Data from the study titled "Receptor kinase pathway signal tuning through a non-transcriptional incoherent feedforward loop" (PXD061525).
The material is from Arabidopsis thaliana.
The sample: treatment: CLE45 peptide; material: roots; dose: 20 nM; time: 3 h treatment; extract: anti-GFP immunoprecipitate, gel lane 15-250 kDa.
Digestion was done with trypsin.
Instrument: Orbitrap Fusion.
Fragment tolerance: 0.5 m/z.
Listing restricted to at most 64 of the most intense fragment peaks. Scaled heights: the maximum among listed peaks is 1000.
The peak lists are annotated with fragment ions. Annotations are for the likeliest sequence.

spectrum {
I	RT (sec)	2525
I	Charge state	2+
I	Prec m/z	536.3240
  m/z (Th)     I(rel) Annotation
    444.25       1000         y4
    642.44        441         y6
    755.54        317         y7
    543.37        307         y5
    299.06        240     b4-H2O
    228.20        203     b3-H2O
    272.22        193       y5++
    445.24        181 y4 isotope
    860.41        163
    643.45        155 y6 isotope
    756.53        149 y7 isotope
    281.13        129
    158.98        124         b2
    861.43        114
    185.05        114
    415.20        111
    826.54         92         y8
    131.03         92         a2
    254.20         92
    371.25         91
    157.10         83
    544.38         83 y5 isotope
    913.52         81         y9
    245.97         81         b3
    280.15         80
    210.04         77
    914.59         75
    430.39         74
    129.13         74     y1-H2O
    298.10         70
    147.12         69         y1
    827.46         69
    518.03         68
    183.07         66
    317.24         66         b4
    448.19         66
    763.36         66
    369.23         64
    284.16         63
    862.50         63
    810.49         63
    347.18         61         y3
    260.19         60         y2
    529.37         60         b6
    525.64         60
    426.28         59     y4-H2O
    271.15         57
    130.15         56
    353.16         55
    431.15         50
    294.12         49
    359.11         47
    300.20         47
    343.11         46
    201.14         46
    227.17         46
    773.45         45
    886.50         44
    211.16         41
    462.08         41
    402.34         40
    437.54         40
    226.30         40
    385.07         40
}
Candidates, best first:
  ASSALVVPSIK, 99%
Chemical formula: C48H86N12O15; Error: -0.1 ppm; Cleavages seen: 9 of 10; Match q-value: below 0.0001; Neutral mass: 1070.633 Da